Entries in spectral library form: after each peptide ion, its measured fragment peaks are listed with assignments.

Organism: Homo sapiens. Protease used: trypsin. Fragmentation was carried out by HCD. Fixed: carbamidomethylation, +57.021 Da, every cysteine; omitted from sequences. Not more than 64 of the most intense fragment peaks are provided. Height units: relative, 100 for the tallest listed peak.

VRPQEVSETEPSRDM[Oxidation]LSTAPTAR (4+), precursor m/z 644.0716
102.056 26 imm E; 175.120 22 y1; 185.092 5 internal PS; 189.087 7 internal ST; 195.077 5; 199.072 5 internal SE-H2O; 203.103 8 internal ET-CO; 213.087 11 internal ET-H2O;
217.082 12 internal SE; 222.632 14 y4(2+); 226.119 9 internal PQ; 231.098 10 internal ET; 239.151 32 b2-NH3; 256.177 23 b2; 300.119 16; 305.669 11 b5(2+);
341.208 7; 347.203 5 y3; 355.161 11 internal PQE; 398.720 7 b7(2+); 427.233 13 y4-NH3; 444.257 51 y4; 454.233 10 b8-H2O(2+); 456.221 7 internal PSRD;
481.289 17 b4; 515.295 17 y5; 582.338 24 a5; 603.252 6; 610.332 81 b5; 616.343 27 y6; 667.352 5; 668.852 6;
669.346 10; 677.859 100 y13-CH4SO(2+); 681.409 16 a6; 691.840 6; 692.358 6; 701.346 7 y13-NH3(2+); 703.373 18 y7; 709.402 39 b6;
709.858 68 y13(2+); 716.341 5 internal PSRDM[Oxidation]L; 733.376 6; 742.380 13 y14-CH4SO(2+); 768.435 5 a7; 774.378 7 y14(2+); 778.419 15 b7-H2O; 792.904 26 y15-CH4SO(2+);
796.436 16 b7; 805.894 6 b14(2+); 824.904 13 y15(2+); 848.421 6; 857.418 8; 879.421 5; 889.934 5; 891.931 7;
897.482 11 a8; 899.495 6 y9-CH4SO; 900.942 17 y17-CH4SO(2+); 925.473 25 b8; 932.945 7 y17(2+); 1008.517 14 b9-H2O; 1026.528 6 b9; 1155.570 7 b10
Confidence: confident, 99%

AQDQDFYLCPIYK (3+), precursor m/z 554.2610
101.071 3 imm Q; 119.050 5; 120.081 52 imm F; 129.066 2; 129.102 11 y1-H2O; 130.086 5 y1-NH3; 131.118 6; 133.043 12 imm C(cam);
133.061 4; 136.076 100 imm Y; 147.113 10 y1; 159.092 3; 175.120 5; 183.077 5 b2-NH3; 183.150 16 internal PI-CO; 199.181 3;
200.103 10 b2; 211.144 15 internal PI; 226.082 3; 227.066 5; 235.107 4 internal DF-CO; 244.093 13 internal QD; 249.159 6 internal YL-CO; 258.091 3 internal CP;
263.102 3 internal DF; 274.122 9 internal LC; 277.156 2 internal YL; 283.143 2; 292.166 4 y2-H2O; 298.103 3 b3-NH3; 310.177 26 y2; 315.130 7 b3;
328.130 2; 342.092 5; 354.146 3; 355.126 3; 359.119 11 internal DQD; 371.175 22 internal LCP; 374.207 6 internal PIY; 423.259 4 y3;
426.166 2 b4-NH3; 437.186 2 internal YLC; 451.267 4; 470.154 5; 484.259 2 internal LCPI; 487.181 2 internal QDQD; 503.338 2; 520.314 31 y4;
523.178 3; 534.238 4 internal YLCP; 541.193 3 b5-NH3; 558.215 7 b5; 577.231 2; 616.423 3; 617.427 4; 662.331 3;
663.323 6 y5-NH3; 680.346 14 y5; 688.264 2 b6-NH3; 705.282 3 b6; 755.347 2; 793.428 12 y6; 883.406 2; 956.491 3 y7
Confidence: confident, 99%

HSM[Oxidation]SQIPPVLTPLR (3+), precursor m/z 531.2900
101.071 23 imm Q; 102.055 14; 110.072 42 imm H; 116.071 7; 120.081 95; 127.087 13; 129.102 51; 130.086 29;
136.076 55; 143.119 28; 147.113 36; 166.983 6; 169.135 33 internal PV-CO; 175.120 60 y1; 177.102 18; 183.150 7 internal IP-CO;
185.128 14; 185.165 14; 187.144 14 internal LT-CO; 197.129 30 internal PV; 200.140 13; 201.124 14; 210.025 27; 211.144 15 internal IP;
215.140 13 internal LT; 225.098 18 b2; 226.155 6; 227.103 13; 228.134 19; 229.594 14; 234.145 7; 242.150 12 internal QI;
244.165 54; 294.181 13 internal PPV; 295.111 7; 338.184 7; 354.214 12; 355.197 14; 368.229 22 y3-NH3; 385.136 7;
385.256 23 y3; 388.160 11; 398.259 21 y7(2+); 441.154 7 b4-H2O; 446.786 41 y8(2+); 458.181 13; 476.194 13; 483.269 7;
486.303 27 y4; 523.229 16 b5-CH4SO; 569.215 21 b5-H2O; 578.343 12; 582.327 12; 587.224 49 b5; 592.281 7; 599.390 64 y5;
608.312 6; 672.312 18 a6; 698.459 34 y6; 700.312 39 b6; 750.379 13; 785.261 14; 795.511 100 y7; 892.567 48 y8
Confidence: confident, 99%